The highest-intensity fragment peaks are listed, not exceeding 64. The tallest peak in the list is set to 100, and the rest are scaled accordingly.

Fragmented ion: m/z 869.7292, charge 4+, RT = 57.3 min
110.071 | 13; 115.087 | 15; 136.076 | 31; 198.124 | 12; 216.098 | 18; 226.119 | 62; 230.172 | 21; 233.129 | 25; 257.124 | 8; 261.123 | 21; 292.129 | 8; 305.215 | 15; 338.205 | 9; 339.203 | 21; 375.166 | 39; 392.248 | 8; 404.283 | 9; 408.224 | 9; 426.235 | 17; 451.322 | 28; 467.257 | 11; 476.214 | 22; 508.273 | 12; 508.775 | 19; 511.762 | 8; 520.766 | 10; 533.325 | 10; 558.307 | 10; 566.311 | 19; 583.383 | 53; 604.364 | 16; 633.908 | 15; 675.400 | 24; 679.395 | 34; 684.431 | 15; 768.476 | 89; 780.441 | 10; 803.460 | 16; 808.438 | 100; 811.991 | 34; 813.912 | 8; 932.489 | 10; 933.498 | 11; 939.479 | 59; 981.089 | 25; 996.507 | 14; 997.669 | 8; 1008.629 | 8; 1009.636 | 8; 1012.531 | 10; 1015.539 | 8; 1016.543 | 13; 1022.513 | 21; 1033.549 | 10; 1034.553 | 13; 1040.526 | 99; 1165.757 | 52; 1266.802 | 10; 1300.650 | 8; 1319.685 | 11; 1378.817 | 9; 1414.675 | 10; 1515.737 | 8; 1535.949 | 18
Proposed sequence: (tmtpro)-SSSLEMTPYNTPQLSPATTPANK(tmtpro)K(tmtpro)
Conf.: 99%
Formula: C134[13C]21H254N32[15N]6O48S; Error: +0.8 ppm; Protein's organism: Homo sapiens; Measured neutral mass: 3474.888 Da; Order not shown by the fragments: P12-L14, P16-A17, P20-A21, N22-K23
Matched peaks: [(808.44, "b5"), (1040.53, "b7"), (768.48, "y9(2+)"), (226.12, "internal PQ"), (939.48, "b6"), (583.38, "y5(2+)"), (1165.76, "y5"), (375.17, "internal PYN"), (679.40, "b4"), (811.99, "y10(2+)"), (136.08, "Y immonium"), (451.32, "y1"), (981.09, "y13(2+)"), (233.13, "internal PY-CO"), (476.21, "internal TPYN"), (339.20, "internal PQL"), (1022.51, "b7-H2O"), (261.12, "internal PY"), (566.31, "b3"), (216.10, "internal NT"), (1535.95, "y9"), (426.24, "internal PQLS"), (633.91, "y6(2+)"), (305.22, "whole tag"), (684.43, "y7(2+)"), (198.12, "internal PQ-CO"), (1266.80, "y6"), (780.44, "y16(3+)"), (1012.53, "a7"), (1414.68, "b10"), (997.67, "y3"), (1300.65, "b9"), (392.25, "b1"), (1515.74, "b11")]

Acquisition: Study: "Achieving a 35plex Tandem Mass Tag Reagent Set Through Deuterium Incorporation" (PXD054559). The sample was taken from Homo sapiens. The protease used was trypsin. Peptide fragmentation: HCD.